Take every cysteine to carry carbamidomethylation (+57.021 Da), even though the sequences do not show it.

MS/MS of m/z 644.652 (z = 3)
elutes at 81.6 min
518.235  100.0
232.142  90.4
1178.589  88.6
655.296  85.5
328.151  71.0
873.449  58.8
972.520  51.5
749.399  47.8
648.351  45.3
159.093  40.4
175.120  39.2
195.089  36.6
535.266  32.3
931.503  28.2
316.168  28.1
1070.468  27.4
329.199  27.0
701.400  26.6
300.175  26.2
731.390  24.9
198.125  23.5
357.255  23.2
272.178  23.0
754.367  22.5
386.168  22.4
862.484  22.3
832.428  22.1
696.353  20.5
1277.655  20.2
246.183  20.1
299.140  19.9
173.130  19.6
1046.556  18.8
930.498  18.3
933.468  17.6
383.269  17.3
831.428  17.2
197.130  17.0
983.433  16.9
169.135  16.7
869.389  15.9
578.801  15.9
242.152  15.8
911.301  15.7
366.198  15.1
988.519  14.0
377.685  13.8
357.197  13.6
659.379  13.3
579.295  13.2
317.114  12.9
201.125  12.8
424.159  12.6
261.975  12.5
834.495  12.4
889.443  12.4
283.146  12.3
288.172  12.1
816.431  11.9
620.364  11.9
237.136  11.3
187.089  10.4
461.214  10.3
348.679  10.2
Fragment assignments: y1 at 175.120 | y2 at 232.142 | y4 at 461.214 | y5 at 518.235 | y6 at 655.296 | y6^2 at 328.151 | y7 at 754.367 | y7^2 at 377.685 | y8 at 869.389 | y9 at 983.433 | y10 at 1070.468 | b5 at 535.266 | b6 at 648.351 | b7 at 749.399 | b8 at 862.484 | b11 at 1178.589 | b12 at 1277.655 | b6-NH3^2 at 316.168 | b7-H2O at 731.390 | b7-H2O^2 at 366.198 | b9-H2O at 931.503 | int LS-CO at 173.130 | int HG at 195.089 | int LS at 201.125 | int VH at 237.136 | int GLA at 242.152 | int SND at 317.114 | int HGND at 424.159
Top hit: RDGLALTLSNDVHGNDGR plus a sodium ion in place of a proton (+21.982 Da), site not determined
Est. probability: 0.90

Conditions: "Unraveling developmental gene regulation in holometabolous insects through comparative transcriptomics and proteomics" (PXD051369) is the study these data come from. The analysed material came from Bombyx mori. Enzymatic digestion was performed using trypsin. Peptides were fragmented with HCD and the spectra were recorded on Orbitrap Exploris 480.